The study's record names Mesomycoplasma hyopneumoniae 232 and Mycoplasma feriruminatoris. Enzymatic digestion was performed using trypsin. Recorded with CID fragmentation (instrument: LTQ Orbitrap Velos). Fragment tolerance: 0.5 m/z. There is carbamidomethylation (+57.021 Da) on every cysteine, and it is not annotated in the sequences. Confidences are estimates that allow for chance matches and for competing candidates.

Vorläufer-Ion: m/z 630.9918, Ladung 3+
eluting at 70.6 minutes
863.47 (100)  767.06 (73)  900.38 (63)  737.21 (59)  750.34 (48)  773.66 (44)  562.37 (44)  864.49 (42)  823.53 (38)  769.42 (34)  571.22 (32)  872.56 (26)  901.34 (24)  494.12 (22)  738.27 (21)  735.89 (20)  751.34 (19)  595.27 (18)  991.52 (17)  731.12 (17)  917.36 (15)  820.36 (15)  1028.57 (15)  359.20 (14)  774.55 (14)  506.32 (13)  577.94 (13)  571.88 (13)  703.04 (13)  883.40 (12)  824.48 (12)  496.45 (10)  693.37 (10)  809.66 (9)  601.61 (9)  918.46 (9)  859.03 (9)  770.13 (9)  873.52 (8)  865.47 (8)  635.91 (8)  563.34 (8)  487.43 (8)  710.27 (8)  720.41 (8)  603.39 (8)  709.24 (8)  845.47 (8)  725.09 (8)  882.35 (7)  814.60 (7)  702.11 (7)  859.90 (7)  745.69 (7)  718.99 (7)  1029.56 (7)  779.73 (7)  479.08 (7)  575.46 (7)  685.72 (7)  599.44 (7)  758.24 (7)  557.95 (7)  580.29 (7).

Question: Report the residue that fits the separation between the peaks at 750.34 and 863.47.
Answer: Delta = 113.13; match: leucine or isoleucine (L/I) (residue mass 113.08).

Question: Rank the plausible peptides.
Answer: RSSYENYKLEFDLVK
Confidence in the match: confident
Alternatives: nothing close

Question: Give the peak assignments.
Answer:
ion	m/z
y3	359.20
y6	750.34
y7	863.47
y8	991.52
y8++	496.45
y9++	577.94
b4	494.12
b6	737.21
b7	900.38
b8	1028.57
b9++	571.22
b10++	635.91
b12++	767.06
b13++	823.53
y5-H2O	603.39
y7-H2O	845.47
y8-H2O++	487.43
y14-H2O++	859.03
b7-H2O	882.35
b9-H2O++	562.37
a5	595.27
b6 isotope	738.27
y6 isotope	751.34
y7 isotope	864.49
b7 isotope	901.34
b8 isotope	1029.56

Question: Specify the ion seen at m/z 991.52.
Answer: The ion observed at m/z 991.52 is y8. It represents the last 8 residues (KLEFDLVK), charge 1+.

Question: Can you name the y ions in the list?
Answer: y3, y6, y7, y8 and y9.

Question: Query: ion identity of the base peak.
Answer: The peak at m/z 863.47 belongs to y7, i.e. the last 7 residues (LEFDLVK), charge 1+.